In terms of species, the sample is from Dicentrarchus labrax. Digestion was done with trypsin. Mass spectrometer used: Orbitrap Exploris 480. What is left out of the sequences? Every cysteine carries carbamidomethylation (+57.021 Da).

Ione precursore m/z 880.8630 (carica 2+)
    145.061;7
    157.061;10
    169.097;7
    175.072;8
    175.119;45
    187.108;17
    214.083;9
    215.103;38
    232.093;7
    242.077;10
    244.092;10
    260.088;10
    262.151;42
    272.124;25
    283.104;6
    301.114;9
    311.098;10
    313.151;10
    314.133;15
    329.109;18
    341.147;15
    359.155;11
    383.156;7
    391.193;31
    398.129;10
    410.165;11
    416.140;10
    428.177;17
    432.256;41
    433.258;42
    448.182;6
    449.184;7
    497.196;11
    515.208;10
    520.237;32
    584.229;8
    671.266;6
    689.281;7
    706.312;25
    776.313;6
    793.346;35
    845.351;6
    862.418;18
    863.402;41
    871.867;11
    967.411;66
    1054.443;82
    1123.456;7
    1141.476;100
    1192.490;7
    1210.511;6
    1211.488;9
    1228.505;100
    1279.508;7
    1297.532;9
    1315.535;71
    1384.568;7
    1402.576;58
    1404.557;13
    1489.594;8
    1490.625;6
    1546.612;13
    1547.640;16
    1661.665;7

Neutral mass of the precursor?
1759.711 Da, obtained as 2 × (m/z − 1.00728).

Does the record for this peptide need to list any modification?
Yes, it carries deamidation on Q15.

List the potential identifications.
VDGSSSSSSSSSWEQ[+0.9840]SR
Confidence: 0.99
Not ruled out: none close

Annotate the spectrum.
175.12 [y1] | 262.15 [y2] | 391.19 [y3] | 520.24 [y4] | 706.31 [y5] | 793.35 [y6] | 967.41 [y8] | 1054.44 [y9] | 1141.48 [y10] | 1228.51 [y11] | 1315.54 [y12] | 1402.58 [y13] | 1489.59 [y14] | 1546.61 [y15] | 1661.67 [y16] | 215.10 [b2] | 272.12 [b3] | 359.16 [b4] | 1123.46 [y10-H2O] | 1210.51 [y11-H2O] | 1211.49 [y11-NH3] | 1297.53 [y12-H2O] | 1384.57 [y13-H2O] | 341.15 [b4-H2O] | 428.18 [b5-H2O] | 515.21 [b6-H2O] | 689.28 [b8-H2O] | 776.31 [b9-H2O] | 187.11 [a2] | 871.87 [parent-H2O²⁺] | 145.06 [internal GS] | 157.06 [internal SS-H2O] | 175.07 [internal SS] | 214.08 [internal GSS-H2O] | 232.09 [internal GSS] | 242.08 [internal DGS-H2O] | 260.09 [internal DGS] | 448.18 [internal SSSW]